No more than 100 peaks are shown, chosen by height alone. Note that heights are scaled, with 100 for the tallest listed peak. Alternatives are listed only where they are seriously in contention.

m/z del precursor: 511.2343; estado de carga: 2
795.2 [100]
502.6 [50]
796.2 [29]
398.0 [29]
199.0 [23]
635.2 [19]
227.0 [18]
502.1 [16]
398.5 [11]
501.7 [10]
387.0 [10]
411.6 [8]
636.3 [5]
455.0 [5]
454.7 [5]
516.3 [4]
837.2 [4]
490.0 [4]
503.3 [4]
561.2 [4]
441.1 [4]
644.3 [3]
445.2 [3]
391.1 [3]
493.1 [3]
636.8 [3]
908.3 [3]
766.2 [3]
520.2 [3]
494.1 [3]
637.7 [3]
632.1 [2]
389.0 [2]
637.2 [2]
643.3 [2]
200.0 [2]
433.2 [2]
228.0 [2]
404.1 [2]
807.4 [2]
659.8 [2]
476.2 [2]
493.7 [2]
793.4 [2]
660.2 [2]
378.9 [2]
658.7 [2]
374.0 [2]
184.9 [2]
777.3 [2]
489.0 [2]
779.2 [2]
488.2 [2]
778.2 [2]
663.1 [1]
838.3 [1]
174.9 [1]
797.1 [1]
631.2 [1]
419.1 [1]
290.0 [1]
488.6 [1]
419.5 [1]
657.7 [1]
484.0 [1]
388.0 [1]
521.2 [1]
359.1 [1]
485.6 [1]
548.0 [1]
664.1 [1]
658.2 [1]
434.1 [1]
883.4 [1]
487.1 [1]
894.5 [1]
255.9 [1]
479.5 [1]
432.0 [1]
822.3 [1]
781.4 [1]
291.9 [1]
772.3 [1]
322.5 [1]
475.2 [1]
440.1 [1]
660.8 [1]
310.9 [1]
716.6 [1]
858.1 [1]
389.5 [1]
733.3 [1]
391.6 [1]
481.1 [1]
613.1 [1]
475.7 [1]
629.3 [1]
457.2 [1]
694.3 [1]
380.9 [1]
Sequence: LIC[+57.0215]DETDR (very strong, 99%)
Matched intensity: 62%
Bonds covered: 5 of 7
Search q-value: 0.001
Order not fixed by the main ion series: T6-R8
Labelled peaks: 199.0 is a(2) | 227.0 is b(2) | 387.0 is b(3) | 388.0 is b(3) 13C | 391.1 is y(3) | 398.0 is y(6) 2+ | 454.7 is y(7) 2+ | 502.6 is prec-H2O 2+ | 520.2 is y(4) | 521.2 is y(4) 13C | 635.2 is y(5) | 636.3 is y(5) 13C | 795.2 is y(6) | 796.2 is y(6) 13C | 908.3 is y(7)

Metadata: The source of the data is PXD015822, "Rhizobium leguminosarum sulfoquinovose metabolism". Organism of origin: Rhizobium cf. leguminosarum. Whole-cell lysates in SDS buffer, acetone precipitation, urea/thiourea resuspension, TCEP reduction, chloroacetamide alkylation, overnight trypsin digestion, C18 StageTip cleanup; label-free DDA on LTQ Orbitrap Elite. Experimental condition: material: whole cell lysate; treatment: sulfoquinovose. Enzymatic digestion was performed using trypsin. The instrument in this experiment was LTQ Orbitrap Elite; ions were fragmented by CID. Fragment m/z values are accurate only to about 0.5.